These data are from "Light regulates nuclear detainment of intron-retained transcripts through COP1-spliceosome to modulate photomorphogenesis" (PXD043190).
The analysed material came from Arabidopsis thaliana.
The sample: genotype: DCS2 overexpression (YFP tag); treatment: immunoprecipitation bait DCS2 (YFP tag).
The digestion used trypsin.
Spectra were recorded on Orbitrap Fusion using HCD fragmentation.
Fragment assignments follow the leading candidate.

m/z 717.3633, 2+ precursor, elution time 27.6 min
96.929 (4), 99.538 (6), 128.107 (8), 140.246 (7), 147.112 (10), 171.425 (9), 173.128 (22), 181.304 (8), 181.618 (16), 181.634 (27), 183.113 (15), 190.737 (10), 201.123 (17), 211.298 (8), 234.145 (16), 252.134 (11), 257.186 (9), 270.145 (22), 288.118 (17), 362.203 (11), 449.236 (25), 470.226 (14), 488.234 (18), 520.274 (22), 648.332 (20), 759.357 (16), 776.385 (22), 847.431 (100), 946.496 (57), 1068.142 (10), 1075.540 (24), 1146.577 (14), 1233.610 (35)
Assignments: y1 (147.112); y2 (234.145); y3 (362.203); y4 (449.236); y5 (520.274); y6 (648.332); y7 (776.385); y8 (847.431); y9 (946.496); y10 (1075.540); y11 (1146.577); y12 (1233.610); b2 (201.123); b5 (488.234); y7-NH3 (759.357); b2-H2O (183.113); b3-H2O (270.145); b5-H2O (470.226); a2 (173.128); int. SAE (288.118)
Top candidate: VTSAEVAQQASQSK
Assignment confidence: near certain
PTMs: none | Chemical formula: C58H100N18O24 | Calculated monoisotopic mass: 1432.7158 Da | Precursor error: -2.6 ppm | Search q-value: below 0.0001 | Neutral mass: 1432.712 Da | Residues whose order the peaks leave open: V1-T2